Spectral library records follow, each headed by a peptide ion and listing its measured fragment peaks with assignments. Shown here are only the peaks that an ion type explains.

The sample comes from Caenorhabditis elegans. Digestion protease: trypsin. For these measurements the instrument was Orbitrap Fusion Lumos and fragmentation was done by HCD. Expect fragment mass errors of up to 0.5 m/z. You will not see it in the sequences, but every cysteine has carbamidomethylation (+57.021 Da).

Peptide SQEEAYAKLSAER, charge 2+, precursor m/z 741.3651
216.08	75	b2
345.17	79	b3
462.18	19	y4
469.27	14	y8++
474.35	20	b4
545.22	25	b5
569.62	39	y10++
575.37	56	y5
633.92	63	y11++
680.33	28	a6
697.88	26	y12++
703.39	44	y6
732.35	29	prec-H2O++
774.44	76	y7
937.56	86	y8
1008.45	52	y9
1137.64	87	y10
1266.68	100	y11
Confidence: 99%

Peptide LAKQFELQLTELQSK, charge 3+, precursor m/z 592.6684
216.25	6	y2-H2O
234.16	17	y2
344.16	18	y3-H2O
345.16	25	y3-NH3
353.34	16	y6++
359.33	16	b6++
362.19	21	y3
406.75	8	b7-H2O++
416.04	16	b7++
441.27	12	b4
464.78	24	y8-H2O++
475.37	42	y4
479.86	15	b8++
536.37	7	b9++
588.41	10	b5
604.47	51	y5
688.31	7	y6-NH3
705.34	100	y6
706.29	32	y6 isotope
717.41	52	b6
718.41	13	b6 isotope
796.45	14	y13++
800.49	9	y7-H2O
812.45	6	b7-H2O
818.54	83	y7
819.55	18	y7 isotope
830.45	29	b7
929.47	23	y8-NH3
940.53	8	b8-H2O
946.51	23	y8
958.56	24	b8
959.52	7	b8 isotope
1059.55	6	y9
Confidence: 99%

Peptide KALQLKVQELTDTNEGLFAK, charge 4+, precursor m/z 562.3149
218.24	34	y2
365.23	56	y3
455.36	25	b8++
478.36	29	y4
519.99	85	b9++
535.42	99	y5
536.43	38	y5 isotope
554.30	40	b5
576.27	42	b10++
627.17	28	b11++
646.37	25	y6-H2O
664.56	72	y6
684.71	100	b12++
735.02	27	b13++
761.45	28	y7-NH3
778.35	36	y7
779.37	20	y7 isotope
783.15	24	y14++ or b14-H2O++
862.48	24	y8-NH3
Confidence: 99%